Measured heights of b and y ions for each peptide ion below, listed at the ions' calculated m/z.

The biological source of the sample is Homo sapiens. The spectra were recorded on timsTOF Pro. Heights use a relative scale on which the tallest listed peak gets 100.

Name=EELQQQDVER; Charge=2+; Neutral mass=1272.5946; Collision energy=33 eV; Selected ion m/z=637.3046
372.177 59 b3 | 403.230 100 y3 | 518.257 91 y4
628.294 78 b5 | 646.315 78 y5 | 756.352 31 b6
774.374 56 y6 | 902.433 97 y7 | 1015.517 40 y8

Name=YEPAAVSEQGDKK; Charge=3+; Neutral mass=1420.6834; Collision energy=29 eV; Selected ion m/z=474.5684
275.208 28 y2 | 293.113 100 b2 | 565.296 82 y11^2
575.315 24 y5 | 631.309 27 b6 | 704.357 19 y6
791.389 39 y7 | 890.458 28 y8 | 961.495 27 y9
1032.532 21 y10

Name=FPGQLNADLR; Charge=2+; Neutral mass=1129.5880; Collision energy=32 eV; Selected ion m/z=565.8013
288.203 70 y2 | 474.267 81 y4 | 543.293 69 b5
588.310 100 y5 | 701.394 94 y6 | 829.453 53 y7
886.474 34 y8 | 983.527 55 y9

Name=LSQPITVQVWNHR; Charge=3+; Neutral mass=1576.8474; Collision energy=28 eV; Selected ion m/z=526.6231
312.178 55 y2 | 356.188 82 y5^2 | 426.221 63 y3
426.235 70 b4 | 469.751 83 y7^2 | 520.275 72 y8^2
539.319 25 b5 | 576.817 57 y9^2 | 612.300 6 y4
625.344 100 y10^2 | 640.366 34 b6 | 711.369 97 y5
732.889 50 y12^2 | 839.427 64 y6 | 938.495 46 y7
1039.543 44 y8 | 1152.627 28 y9 | 1152.641 38 b10
1249.680 30 y10

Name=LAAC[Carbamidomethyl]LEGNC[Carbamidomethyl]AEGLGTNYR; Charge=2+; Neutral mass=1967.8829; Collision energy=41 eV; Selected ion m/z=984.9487
338.182 100 y2 | 452.225 36 y3 | 529.280 51 b5
610.294 41 y5 | 658.323 48 b6 | 715.344 44 b7
723.378 41 y6 | 780.400 45 y7 | 829.387 75 b8
909.442 44 y8 | 980.480 53 y9 | 989.418 29 b9
1060.455 31 b10 | 1140.510 56 y10 | 1189.498 32 b11
1254.553 33 y11 | 1311.575 31 y12 | 1359.603 15 b13
1416.625 48 b14 | 1440.617 26 y13